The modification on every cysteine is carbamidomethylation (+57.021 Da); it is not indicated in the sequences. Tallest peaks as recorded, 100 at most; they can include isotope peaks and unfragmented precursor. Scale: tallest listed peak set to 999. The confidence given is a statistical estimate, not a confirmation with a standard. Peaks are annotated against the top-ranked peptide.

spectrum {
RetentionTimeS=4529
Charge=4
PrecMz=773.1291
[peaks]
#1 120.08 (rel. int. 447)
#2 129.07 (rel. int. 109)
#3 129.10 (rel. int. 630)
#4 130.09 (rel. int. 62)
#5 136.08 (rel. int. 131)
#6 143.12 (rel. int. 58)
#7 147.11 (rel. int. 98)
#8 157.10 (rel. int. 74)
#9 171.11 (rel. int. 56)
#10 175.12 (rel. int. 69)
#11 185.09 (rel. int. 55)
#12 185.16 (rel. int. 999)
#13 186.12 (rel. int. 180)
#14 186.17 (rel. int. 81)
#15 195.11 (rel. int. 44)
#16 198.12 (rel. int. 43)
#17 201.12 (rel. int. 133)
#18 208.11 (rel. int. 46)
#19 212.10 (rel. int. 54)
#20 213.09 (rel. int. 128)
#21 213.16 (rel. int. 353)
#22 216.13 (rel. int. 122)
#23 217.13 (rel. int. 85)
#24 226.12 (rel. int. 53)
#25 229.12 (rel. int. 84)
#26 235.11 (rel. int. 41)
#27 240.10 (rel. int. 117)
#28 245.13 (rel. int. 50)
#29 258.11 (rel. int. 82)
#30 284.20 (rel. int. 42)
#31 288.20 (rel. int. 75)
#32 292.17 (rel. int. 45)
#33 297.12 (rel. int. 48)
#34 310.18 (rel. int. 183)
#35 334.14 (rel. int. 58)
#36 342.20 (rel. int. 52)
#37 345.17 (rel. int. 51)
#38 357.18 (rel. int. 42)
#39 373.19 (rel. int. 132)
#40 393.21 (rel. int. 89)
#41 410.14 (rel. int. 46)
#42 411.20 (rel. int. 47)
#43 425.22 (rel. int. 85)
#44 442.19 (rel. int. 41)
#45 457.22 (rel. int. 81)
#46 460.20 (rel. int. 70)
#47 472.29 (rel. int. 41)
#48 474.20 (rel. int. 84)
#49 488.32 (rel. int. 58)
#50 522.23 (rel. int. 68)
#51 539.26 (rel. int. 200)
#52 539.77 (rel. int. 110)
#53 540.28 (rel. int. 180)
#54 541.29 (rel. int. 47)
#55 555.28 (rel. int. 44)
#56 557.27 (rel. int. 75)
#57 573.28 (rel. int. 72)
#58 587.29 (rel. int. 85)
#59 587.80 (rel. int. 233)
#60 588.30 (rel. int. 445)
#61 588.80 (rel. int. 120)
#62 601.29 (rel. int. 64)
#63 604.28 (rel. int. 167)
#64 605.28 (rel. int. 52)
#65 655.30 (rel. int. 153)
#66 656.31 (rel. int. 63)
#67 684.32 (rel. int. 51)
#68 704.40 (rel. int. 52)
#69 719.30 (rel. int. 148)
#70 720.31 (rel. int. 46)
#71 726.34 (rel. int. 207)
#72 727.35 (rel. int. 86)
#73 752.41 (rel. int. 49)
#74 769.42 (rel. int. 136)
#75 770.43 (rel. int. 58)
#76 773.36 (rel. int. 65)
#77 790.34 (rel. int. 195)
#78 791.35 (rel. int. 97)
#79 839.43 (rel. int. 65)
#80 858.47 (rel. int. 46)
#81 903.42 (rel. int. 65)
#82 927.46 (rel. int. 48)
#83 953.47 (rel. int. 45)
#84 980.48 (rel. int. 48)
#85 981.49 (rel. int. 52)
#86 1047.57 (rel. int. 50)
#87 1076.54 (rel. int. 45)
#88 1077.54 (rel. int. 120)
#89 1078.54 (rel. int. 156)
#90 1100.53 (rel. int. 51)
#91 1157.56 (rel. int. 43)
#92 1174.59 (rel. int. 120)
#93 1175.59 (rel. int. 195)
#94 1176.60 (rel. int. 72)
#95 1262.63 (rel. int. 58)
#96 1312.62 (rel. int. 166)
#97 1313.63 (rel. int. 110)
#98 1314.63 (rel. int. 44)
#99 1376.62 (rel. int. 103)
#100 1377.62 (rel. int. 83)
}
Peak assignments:
147.11  y1
310.18  y2
457.22  y3
604.28  y4
719.30  y5
790.34  y6
903.42  y7
1376.62  y11
213.16  b2
342.20  b3
769.42  b7
927.46  b24(3+)
129.10  y1-H2O
130.09  y1-NH3
292.17  y2-H2O
393.21  y3-CH4SO
540.28  y4-CH4SO
726.34  y6-CH4SO
839.43  y7-CH4SO
953.47  y8-CH4SO
1100.53  y9-CH4SO
1312.62  y11-CH4SO
185.16  a2
334.14  internal-ADF
345.17  internal-SKE
357.18  internal-VEQ
373.19  internal-PFQ
410.14  internal-DFM(+15.99)
460.20  internal-DSKE
474.20  internal-PDFN
601.29  internal-PFQLD
120.08  immonium F
136.08  immonium Y
186.17  a2 isotope
541.29  y4-CH4SO isotope
605.28  y4 isotope
720.31  y5 isotope
727.35  y6-CH4SO isotope
770.43  b7 isotope
791.35  y6 isotope
1313.63  y11-CH4SO isotope
1314.63  y11-CH4SO 2nd isotope
1377.62  y11 isotope
First choice: LVEQGKNPFQLDSKEPDFNLADFM(+15.99)YK
Chance of being right: 0.90
Chemical formula: C140H209N33O44S
Error: +0.7 ppm
Matched intensity: 54%
Cleavages seen: 11 of 25
Measured neutral mass: 3088.487 Da

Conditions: The sample material stems from Treponema denticola ATCC 35405. Sample conditions: strain: ATCC 35405. Digestion was done with trypsin. The mass spectrometer was Q Exactive.